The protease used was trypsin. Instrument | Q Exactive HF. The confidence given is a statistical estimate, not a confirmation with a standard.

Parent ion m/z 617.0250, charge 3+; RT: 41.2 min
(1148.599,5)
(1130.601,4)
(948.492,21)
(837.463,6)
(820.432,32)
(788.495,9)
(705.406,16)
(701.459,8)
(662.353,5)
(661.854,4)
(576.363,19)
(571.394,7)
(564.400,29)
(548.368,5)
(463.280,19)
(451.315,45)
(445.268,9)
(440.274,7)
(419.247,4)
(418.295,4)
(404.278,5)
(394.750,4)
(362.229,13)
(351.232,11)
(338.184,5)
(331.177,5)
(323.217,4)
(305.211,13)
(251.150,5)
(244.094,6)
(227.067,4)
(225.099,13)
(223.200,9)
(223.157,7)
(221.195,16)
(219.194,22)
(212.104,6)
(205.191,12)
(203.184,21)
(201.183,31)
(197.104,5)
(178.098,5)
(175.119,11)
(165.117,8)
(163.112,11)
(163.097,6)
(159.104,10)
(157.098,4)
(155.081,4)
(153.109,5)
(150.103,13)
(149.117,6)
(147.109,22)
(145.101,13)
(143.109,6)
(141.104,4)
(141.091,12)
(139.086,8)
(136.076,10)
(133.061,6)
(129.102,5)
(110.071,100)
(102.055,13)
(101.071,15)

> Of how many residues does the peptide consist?
Peptide length = 11 residues.

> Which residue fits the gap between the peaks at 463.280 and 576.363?
The match is leucine or isoleucine (L/I): gap 113.083, residue mass 113.084.

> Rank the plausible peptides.
(itraq8)-GTLEDQLSHLK(itraq8)
P(correct): 99%

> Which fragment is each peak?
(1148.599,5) [b8]
(1130.601,4) [b8-H2O]
(948.492,21) [b6]
(837.463,6) [unassigned]
(820.432,32) [b5]
(788.495,9) [y4]
(705.406,16) [b4]
(701.459,8) [y3]
(662.353,5) [unassigned]
(661.854,4) [unassigned]
(576.363,19) [b3]
(571.394,7) [unassigned]
(564.400,29) [y2]
(548.368,5) [a3]
(463.280,19) [b2]
(451.315,45) [y1]
(445.268,9) [b2-H2O]
(440.274,7) [unassigned]
(419.247,4) [unassigned]
(418.295,4) [unassigned]
(404.278,5) [unassigned]
(394.750,4) [y4++]
(362.229,13) [b1]
(351.232,11) [y3++]
(338.184,5) [unassigned]
(331.177,5) [unassigned]
(323.217,4) [unassigned]
(305.211,13) [whole tag]
(251.150,5) [int HL]
(244.094,6) [int DQ]
(227.067,4) [unassigned]
(225.099,13) [int SH]
(223.200,9) [unassigned]
(223.157,7) [unassigned]
(221.195,16) [unassigned]
(219.194,22) [unassigned]
(212.104,6) [unassigned]
(205.191,12) [unassigned]
(203.184,21) [unassigned]
(201.183,31) [unassigned]
(197.104,5) [int SH-CO]
(178.098,5) [unassigned]
(175.119,11) [unassigned]
(165.117,8) [unassigned]
(163.112,11) [unassigned]
(163.097,6) [unassigned]
(159.104,10) [unassigned]
(157.098,4) [unassigned]
(155.081,4) [unassigned]
(153.109,5) [unassigned]
(150.103,13) [unassigned]
(149.117,6) [unassigned]
(147.109,22) [unassigned]
(145.101,13) [unassigned]
(143.109,6) [unassigned]
(141.104,4) [unassigned]
(141.091,12) [unassigned]
(139.086,8) [unassigned]
(136.076,10) [unassigned]
(133.061,6) [unassigned]
(129.102,5) [unassigned]
(110.071,100) [immonium H]
(102.055,13) [immonium E]
(101.071,15) [immonium Q]

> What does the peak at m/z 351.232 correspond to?
Assignment for m/z 351.232: y3++, i.e. the last 3 residues (HLK), charge 2+.

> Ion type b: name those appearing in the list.
b1, b2, b3, b4, b5, b6 and b8.